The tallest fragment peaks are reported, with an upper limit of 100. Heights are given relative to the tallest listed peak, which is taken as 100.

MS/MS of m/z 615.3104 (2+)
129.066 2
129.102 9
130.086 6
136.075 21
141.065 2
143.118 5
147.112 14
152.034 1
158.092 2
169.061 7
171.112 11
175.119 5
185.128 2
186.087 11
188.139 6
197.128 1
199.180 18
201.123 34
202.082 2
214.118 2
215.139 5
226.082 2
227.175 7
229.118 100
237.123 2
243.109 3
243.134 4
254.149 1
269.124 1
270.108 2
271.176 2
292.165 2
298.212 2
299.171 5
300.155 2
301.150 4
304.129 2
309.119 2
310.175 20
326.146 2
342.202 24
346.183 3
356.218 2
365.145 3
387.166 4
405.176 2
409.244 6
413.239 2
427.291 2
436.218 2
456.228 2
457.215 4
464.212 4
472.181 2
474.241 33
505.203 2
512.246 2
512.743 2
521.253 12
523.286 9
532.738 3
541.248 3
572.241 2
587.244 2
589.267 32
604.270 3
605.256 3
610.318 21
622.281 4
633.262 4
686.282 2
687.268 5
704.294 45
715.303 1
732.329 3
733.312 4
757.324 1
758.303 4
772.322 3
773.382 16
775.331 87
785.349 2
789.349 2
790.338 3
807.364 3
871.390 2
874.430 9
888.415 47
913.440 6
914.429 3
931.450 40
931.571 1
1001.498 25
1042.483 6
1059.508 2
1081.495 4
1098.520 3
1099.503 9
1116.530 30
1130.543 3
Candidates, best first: {"IGQGTYSNVYK": "firm, 99%"}
Mods: none; Molecular formula: C55H84N14O18; Precursor mass error: -2.1 ppm; Intensity explained: 31%; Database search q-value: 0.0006; Measured neutral mass: 1228.606 Da; Stretches of unproven order: none
Fragment ions: y1 147.112 | y2 310.175 | y3 409.244 | y4 523.286 | y5 610.318 | y6 773.382 | y7 874.430 | y8 931.450 | y9 1059.508 | y10 1116.530 | b2 171.112 | b3 299.171 | y1-H2O 129.102 | y1-NH3 130.086 | y2-H2O 292.165 | y8-H2O 913.440 | y8-NH3 914.429 | y9-NH3 1042.483 | y9-H2O^2+ 521.253 | y10-H2O 1098.520 | y10-NH3 1099.503 | a2 143.118 | a3 271.176 | internal-GQG 243.109 | internal-SNV 301.150 | internal-YSN 365.145 | internal-YSNV 464.212 | immonium Y 136.075

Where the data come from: The sample is from Marchantia polymorpha. Protease for the digest: trypsin. Tandem mass spectra were obtained on Orbitrap Exploris 480 by means of HCD fragmentation.